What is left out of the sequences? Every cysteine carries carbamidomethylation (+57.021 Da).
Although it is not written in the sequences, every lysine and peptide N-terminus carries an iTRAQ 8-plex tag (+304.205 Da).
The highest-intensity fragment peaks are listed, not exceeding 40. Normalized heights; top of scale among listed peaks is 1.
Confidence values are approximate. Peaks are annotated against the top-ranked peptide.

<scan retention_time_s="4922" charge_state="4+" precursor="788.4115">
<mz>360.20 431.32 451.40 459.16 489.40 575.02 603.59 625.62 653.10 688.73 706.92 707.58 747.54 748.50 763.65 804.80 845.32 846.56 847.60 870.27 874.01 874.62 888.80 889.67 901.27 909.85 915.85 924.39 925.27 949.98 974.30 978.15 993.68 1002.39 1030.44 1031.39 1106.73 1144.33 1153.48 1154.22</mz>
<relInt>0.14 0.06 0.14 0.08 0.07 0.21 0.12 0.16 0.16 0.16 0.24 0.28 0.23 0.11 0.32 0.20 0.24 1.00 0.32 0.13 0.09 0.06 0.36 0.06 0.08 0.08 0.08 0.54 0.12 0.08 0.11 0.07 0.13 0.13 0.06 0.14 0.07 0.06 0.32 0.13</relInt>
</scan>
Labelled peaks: y1 451.40; b2 489.40; y7++ 575.02; b8++ 603.59; y8++ 625.62; b9++ 653.10; y9++ 706.92; b4 747.54; b4 M+1 748.50; y10++ 763.65; y11++ or y19+++ 845.32; b5 846.56; b5 M+1 847.60; b13++ 870.27; y12++ 888.80; y13++ 924.39; b15++ 1002.39; b16++ 1030.44; y15++ 1031.39; y17-H2O++ 1144.33; y17++ 1153.48
Plausible peptides:
1) LAEEVPM[Oxidation]DVASYLYTGDFHQLK (prob. 99%)
Modifications: oxidation on M7 | Formula: C129[13C]14H220N32[15N]2O43S | Theoretical neutral mass: 3149.6205 Da | Explained intensity: 71% | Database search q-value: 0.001 | Order taken from the database: L1-A2, P6-M7, S11-Y12, D17-L21

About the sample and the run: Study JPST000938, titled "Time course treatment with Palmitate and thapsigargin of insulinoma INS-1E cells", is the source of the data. Sample species: Rattus rattus. The sample: material: INS-1E insulinoma cells; strain: INS-1E. Protease: trypsin. The instrument in this experiment was LTQ Orbitrap Velos; ions were fragmented by CID. Fragment masses are of low resolution, good to about 0.5 m/z.